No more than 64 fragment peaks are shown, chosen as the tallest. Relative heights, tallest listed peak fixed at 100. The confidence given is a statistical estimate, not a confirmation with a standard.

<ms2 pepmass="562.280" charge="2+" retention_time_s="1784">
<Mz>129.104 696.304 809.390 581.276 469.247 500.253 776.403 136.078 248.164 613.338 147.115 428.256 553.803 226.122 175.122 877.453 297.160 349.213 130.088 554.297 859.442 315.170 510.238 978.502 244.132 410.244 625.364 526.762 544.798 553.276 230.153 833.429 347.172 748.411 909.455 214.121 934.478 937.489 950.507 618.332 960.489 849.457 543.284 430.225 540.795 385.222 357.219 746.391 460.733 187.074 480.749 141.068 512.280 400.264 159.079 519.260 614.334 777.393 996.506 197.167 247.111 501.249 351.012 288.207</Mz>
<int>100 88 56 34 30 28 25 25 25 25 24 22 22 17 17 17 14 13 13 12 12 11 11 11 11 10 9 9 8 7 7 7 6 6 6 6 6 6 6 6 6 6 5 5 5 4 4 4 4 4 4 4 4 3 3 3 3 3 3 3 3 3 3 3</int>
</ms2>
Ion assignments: 136.078 is imm(Y), 159.079 is a2, 175.122 is y1, 187.074 is b2, 244.132 is internal DK, 297.160 is b3-18, 315.170 is b3, 347.172 is y3, 357.219 is internal DKI, 400.264 is a4, 410.244 is b4-18, 428.256 is b4, 460.733 is y8-17^2, 469.247 is y8^2, 510.238 is y4, 526.762 is y9^2, 543.284 is b5, 553.276 is prec-18^2, 581.276 is y5, 696.304 is y6, 777.393 is b7, 809.390 is y7, 937.489 is y8
Best match: ADKIDAYGDR (99%)
Chemical formula: C47H74N14O18 | Intensity explained: 45% | Bond coverage: 8 of 9 | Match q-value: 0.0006 | Species: Carnobacterium maltaromaticum | Termini: one end was not made by the enzyme

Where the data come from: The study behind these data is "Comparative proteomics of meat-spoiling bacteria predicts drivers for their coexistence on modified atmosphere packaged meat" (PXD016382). Sample conditions: material: bacterial cells; medium: meat simulation medium; time: exponential growth phase. enzyme=trypsin. Measured on Q Exactive HF-X (HCD).